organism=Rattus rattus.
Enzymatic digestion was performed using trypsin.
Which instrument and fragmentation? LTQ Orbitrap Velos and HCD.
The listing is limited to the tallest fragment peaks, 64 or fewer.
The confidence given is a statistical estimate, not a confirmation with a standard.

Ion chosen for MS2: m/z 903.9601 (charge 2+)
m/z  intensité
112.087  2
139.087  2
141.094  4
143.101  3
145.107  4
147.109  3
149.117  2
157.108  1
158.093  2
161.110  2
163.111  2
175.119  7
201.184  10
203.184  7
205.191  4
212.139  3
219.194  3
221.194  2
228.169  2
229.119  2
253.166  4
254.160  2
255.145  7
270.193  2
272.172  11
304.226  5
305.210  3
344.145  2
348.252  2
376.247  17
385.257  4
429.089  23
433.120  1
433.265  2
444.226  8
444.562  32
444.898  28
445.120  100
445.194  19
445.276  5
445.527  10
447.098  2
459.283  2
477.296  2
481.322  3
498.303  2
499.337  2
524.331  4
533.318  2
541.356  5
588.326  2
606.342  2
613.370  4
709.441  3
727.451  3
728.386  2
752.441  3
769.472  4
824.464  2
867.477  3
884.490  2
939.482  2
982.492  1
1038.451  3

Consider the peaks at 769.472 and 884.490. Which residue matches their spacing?
The step is 115.018; aspartate (D) has residue mass 115.027 and matches it.

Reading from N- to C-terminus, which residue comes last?
Residue: arginine (R).

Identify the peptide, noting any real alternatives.
  (itraq8)-ATESDDDVELRPR	near certain

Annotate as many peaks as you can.
- Imm-R-NH3, 112.087
- y1-H2O, 157.108
- y1-NH3, 158.093
- y1, 175.119
- y2-H2O, 254.160
- y2-NH3, 255.145
- y2, 272.172
- tag ion, 305.210
- a1, 348.252
- b1, 376.247
- b2-H2O, 459.283
- b2, 477.296
- y4-NH3, 524.331
- y4, 541.356
- b3-H2O, 588.326
- b3, 606.342
- y6-NH3, 752.441
- y6, 769.472
- y7-NH3, 867.477
- y7, 884.490
- y8-NH3, 982.492
- b7, 1038.451

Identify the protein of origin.
Eukaryotic translation initiation factor 2-alpha kinase 3 (Eif2ak3, Q9Z1Z1, Rattus norvegicus), residues 84 to 96.

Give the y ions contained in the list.
y1, y2, y4, y6 and y7.

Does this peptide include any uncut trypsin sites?
Missed cleavages: none.

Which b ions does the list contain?
b1, b2, b3 and b7.